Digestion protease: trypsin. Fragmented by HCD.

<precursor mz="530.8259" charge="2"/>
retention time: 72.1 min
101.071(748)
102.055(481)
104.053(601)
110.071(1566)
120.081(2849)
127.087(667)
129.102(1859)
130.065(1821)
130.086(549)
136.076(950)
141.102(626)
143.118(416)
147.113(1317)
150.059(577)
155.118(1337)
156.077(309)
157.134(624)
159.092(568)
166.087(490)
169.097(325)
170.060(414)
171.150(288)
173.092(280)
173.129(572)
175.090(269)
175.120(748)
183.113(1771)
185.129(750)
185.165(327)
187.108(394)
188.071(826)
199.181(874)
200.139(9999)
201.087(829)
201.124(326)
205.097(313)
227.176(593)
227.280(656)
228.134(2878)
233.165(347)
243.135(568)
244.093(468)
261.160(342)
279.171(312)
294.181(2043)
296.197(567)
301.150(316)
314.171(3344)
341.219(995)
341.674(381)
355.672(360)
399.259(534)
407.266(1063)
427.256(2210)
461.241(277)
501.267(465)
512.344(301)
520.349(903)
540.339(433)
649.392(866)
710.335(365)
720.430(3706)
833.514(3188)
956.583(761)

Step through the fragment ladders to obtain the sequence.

For precursor m/z 530.8259 and charge 2+: neutral mass 1059.637 Da.

y series, reading in from the C-terminus, initial value water plus a proton (19.018):
y1 147.113: +128.095 = K
y2 294.181: +147.068 = F
y3 407.266: +113.085 = L/I
y4 520.349: +113.083 = L/I
y5 649.392: +129.043 = E
y6 720.430: +71.038 = A
y7 833.514: +113.084 = L/I
From the end of the y ladder to the whole peptide (MH+): 227.13 = a mass that would fit A + R, or L/I + N, or Q + V

b series, read from the N-terminus, beginning at a proton (1.007):
b2 228.134: +227.127 = a mass that would fit A + R, or L/I + N, or Q + V
b3 341.219: +113.085 = L/I

Result: (227.127 Da)LAELLFK, incomplete where a mass is shown. I and L are not distinguished.

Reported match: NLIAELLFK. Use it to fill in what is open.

NL accounts for the 227.127 gap (calc. 227.127).
Its calculated mass is 1059.633 Da, and the precursor gives 1059.637.

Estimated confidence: 99%
Peak labels: [(200.139, "a2"), (720.430, "y6"), (314.171, "internal-IAE"), (833.514, "y7"), (228.134, "b2"), (120.081, "immonium F"), (427.256, "internal-LIAE"), (294.181, "y2"), (129.102, "y1-H2O"), (147.113, "y1"), (407.266, "y3"), (341.219, "b3"), (520.349, "y4"), (199.181, "internal-LI-CO"), (649.392, "y5"), (201.087, "internal-AE"), (185.129, "internal-IA"), (157.134, "internal-IA-CO"), (227.176, "internal-LI"), (243.135, "internal-EL"), (130.086, "y1-NH3"), (102.055, "immonium E"), (233.165, "internal-LF-CO"), (261.160, "internal-LF"), (173.092, "internal-AE-CO")]